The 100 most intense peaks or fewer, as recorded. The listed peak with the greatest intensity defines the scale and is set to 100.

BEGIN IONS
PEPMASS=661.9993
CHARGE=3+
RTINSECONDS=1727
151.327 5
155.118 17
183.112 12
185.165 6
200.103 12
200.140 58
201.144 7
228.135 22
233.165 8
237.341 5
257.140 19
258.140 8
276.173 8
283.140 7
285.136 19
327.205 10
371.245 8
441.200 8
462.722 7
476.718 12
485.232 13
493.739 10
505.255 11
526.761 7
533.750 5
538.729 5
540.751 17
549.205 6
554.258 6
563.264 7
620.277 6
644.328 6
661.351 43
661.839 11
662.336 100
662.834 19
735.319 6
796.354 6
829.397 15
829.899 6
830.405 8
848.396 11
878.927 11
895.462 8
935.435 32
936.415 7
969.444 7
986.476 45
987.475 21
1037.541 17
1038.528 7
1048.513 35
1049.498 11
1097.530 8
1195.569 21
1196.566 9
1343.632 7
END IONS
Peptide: NLVNSLDEIPPRNDMEK
Confidence: 90%
Mods: none
Molecular formula: C83H138N24O30S
Calculated monoisotopic mass: 1982.9731 Da
Share of listed intensity explained: 30%
Bonds covered: 4 of 16
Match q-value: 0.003
Fragment assignments: 986.476 y8, 493.739 y8(2+), 1343.632 y11, 829.397 y14(2+), 878.927 y15(2+), 228.135 b2, 327.205 b3, 258.140 y2-18, 969.444 y8-17, 485.232 y8-17(2+), 200.140 a2, 201.144 a2 M+1, 829.899 y14(2+) M+1, 830.405 y14(2+) M+2, 987.475 y8 M+1
Apparently also in the isolation window: KFISLDDGWSR, charge 2, m/z 662.34; its peaks: 276.173 b2, 505.255 y4, 620.277 y5, 848.396 y7, 1048.513 y9, 1195.569 y10

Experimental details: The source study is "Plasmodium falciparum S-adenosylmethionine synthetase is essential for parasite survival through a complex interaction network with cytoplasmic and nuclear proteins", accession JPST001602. Digest: trypsin. Fragmentation mode: HCD.